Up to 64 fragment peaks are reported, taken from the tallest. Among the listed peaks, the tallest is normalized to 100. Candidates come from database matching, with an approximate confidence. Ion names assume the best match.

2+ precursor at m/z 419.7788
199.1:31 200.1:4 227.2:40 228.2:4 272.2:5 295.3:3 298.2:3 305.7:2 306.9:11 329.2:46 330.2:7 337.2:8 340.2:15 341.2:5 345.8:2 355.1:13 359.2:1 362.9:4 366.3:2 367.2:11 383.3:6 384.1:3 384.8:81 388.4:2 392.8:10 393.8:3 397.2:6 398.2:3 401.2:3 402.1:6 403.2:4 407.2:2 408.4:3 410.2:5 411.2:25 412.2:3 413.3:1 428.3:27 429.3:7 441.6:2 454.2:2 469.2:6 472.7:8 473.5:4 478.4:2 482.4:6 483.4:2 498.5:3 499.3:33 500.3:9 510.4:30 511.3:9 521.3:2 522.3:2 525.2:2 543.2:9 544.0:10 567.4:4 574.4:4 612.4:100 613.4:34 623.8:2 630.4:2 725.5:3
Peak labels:
| m/z | ion |
|---|---|
| 272.2 | y2 |
| 329.2 | y3 |
| 428.3 | y4 |
| 499.3 | y5 |
| 612.4 | y6 |
| 306.9 | y6++ |
| 725.5 | y7 |
| 227.2 | b2 |
| 340.2 | b3 |
| 510.4 | b5 |
| 567.4 | b6 |
| 199.1 | a2 |
| 383.3 | a4 |
| 429.3 | y4 iso1 |
| 500.3 | y5 iso1 |
| 511.3 | b5 iso1 |
| 613.4 | y6 iso1 |
Proposed peptides:
- LLLAVGPR (prob. 0.99)
Formula: C39H71N11O9
Error: -0.7 ppm
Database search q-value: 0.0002
Taxon: Chlamydomonas reinhardtii
Order taken from the database: P7-R8

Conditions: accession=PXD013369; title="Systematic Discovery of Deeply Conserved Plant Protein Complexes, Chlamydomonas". The analysed material came from Chlamydomonas reinhardtii. Sample details: run type: fraction series; strain: UTEX 2337 (cell wall-less); material: whole cells; extract: nuclear extract (CelLytic PN kit); method: size exclusion fractionation (BioSep-SEC-s4000), Orbitrap Fusion; fraction: 27. Protein cleavage by trypsin. MS2 resolution: low (0.5 m/z tolerance).